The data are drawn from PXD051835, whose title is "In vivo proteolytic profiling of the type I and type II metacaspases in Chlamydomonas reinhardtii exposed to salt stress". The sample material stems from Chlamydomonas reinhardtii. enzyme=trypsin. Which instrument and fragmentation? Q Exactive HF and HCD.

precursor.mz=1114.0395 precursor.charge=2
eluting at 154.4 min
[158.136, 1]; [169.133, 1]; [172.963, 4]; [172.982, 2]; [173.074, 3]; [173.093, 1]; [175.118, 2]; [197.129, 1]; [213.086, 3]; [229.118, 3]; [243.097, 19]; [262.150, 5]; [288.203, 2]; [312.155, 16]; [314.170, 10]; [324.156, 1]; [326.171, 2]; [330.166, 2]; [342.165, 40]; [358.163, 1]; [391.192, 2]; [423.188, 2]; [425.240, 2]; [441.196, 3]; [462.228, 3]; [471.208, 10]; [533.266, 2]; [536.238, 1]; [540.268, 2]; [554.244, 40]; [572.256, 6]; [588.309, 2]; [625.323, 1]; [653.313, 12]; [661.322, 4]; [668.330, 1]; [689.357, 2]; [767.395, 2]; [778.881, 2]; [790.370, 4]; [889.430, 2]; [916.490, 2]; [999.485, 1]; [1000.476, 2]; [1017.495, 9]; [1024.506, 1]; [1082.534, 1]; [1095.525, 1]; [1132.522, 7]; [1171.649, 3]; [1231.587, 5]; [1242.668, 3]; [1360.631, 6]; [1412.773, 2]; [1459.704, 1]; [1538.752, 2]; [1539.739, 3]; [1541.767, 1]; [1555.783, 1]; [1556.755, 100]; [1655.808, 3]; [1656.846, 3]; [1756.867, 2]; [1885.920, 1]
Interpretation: [+42.0106]-AEVETVPVEVDQVEQAAESR (confidence 0.99)
Molecular formula: C93H151N25O38
Precursor mass error: -0.3 ppm
Explained intensity: 88%
Bond coverage: 18 of 19
From protein: Uncharacterized protein (CHLRE_11g478800v5, A0A2K3D8I4)
Precursor neutral mass: 2226.064 Da
Order not shown by the fragments: A1-E2
Fragment ions:
175.118	y(1)
262.150	y(2)
391.192	y(3)
462.228	y(4)
533.266	y(5)
661.322	y(6)
790.370	y(7)
889.430	y(8)
1017.495	y(9)
1132.522	y(10)
1231.587	y(11)
1360.631	y(12)
1459.704	y(13)
1556.755	y(14)
778.881	y(14)^2
1655.808	y(15)
1756.867	y(16)
1885.920	y(17)
243.097	b(2)
342.165	b(3)
471.208	b(4)
572.256	b(5)
999.485	y(9)-H2O
1000.476	y(9)-NH3
1538.752	y(14)-H2O
1539.739	y(14)-NH3
324.156	b(3)-H2O
554.244	b(5)-H2O
653.313	b(6)-H2O
314.170	a(3)
169.133	int VP-CO
197.129	int VP
229.118	int EV
312.155	int VET-H2O
326.171	int PVE
330.166	int VET
358.163	int EVE
425.240	int VPVE
540.268	int PVEVD